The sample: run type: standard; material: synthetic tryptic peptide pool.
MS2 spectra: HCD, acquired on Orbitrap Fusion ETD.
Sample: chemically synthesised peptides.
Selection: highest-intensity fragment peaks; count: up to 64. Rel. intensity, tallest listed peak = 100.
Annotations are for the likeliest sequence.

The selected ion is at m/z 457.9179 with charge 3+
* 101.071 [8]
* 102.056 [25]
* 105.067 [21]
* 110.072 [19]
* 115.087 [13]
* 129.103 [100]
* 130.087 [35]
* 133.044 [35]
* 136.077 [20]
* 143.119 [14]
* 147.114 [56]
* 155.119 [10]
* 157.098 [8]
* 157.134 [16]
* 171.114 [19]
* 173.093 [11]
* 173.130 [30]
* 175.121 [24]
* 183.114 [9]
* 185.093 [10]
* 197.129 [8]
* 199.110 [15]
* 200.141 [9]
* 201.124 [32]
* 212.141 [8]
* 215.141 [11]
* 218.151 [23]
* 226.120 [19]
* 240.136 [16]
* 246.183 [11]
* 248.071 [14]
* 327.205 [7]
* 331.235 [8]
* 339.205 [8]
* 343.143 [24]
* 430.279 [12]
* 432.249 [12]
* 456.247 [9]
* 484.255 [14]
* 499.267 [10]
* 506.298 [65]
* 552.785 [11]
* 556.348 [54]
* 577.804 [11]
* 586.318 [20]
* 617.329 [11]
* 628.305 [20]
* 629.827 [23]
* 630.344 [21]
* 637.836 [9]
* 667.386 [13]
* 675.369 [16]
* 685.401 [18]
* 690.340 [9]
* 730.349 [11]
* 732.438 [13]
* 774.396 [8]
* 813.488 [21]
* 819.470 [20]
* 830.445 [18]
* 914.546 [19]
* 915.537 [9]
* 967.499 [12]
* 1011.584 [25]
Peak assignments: 147.114 y(1), 218.151 y(2), 331.235 y(3), 556.348 y(5), 685.401 y(6), 813.488 y(7), 914.546 y(8), 1011.584 y(9), 506.298 y(9)^2, 586.318 y(10)^2, 629.827 y(11)^2, 201.124 b(2), 577.804 b(10)^2, 129.103 y(1)-H2O, 130.087 y(1)-NH3, 200.141 y(2)-H2O, 667.386 y(6)-H2O, 183.114 b(2)-H2O, 343.143 b(3)-H2O, 173.130 a(2), 171.114 int(PT-CO), 199.110 int(PT), 226.120 int(PQ), 248.071 int(SC(+57.02)), 327.205 int(PTK), 339.205 int(PQI), 456.247 int(PTKE), 101.071 Imm-Q, 102.056 Imm-E, 133.044 Imm-C(cam), 915.537 y(8) 13C
Suggested sequence: LSC(+57.02)PTKEPQIAK 0.99
Formula: C59H102N16O19S | Error: +6.6 ppm | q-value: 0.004 | Termini: one end was not made by the enzyme | Order taken from the database: P8-Q9